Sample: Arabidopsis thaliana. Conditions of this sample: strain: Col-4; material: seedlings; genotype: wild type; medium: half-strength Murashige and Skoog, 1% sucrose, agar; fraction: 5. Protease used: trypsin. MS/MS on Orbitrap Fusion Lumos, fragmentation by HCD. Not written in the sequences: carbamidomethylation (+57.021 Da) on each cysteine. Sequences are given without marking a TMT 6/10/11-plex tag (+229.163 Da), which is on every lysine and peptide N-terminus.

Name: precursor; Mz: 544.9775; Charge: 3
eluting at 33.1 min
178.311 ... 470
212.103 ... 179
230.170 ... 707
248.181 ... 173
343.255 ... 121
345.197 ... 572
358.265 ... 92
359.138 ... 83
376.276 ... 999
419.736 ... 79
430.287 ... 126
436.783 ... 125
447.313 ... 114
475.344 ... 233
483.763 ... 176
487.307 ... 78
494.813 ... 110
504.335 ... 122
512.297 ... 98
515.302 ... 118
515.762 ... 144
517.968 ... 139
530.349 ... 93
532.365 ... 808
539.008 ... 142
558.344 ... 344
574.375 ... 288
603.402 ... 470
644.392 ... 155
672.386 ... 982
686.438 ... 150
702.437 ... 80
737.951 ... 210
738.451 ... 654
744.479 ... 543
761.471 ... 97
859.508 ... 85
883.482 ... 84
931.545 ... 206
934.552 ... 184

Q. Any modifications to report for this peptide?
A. Yes. The peptide carries the following: oxidation on M7.

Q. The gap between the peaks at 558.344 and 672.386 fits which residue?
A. Between the peaks lies a gap of 114.042, matching asparagine (N), for which the residue mass is 114.043.

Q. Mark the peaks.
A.
376.276  y1 +K
475.344  y2 +V
532.365  y3 +G
603.402  y4 +A
343.255  b1 +L
430.287  b2 +S
558.344  b3 +Q
672.386  b4 +N
883.482  b6 +PN
358.265  y1-18
686.438  y5-64
530.349  a3
644.392  a4
212.103  int NP
359.138  int PNM[+15.9949]
230.170  cleaved tag

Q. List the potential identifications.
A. LSQNPNM[+15.9949]AGVK
Assignment confidence: 99%

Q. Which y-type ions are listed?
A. y1, y2, y3 and y4.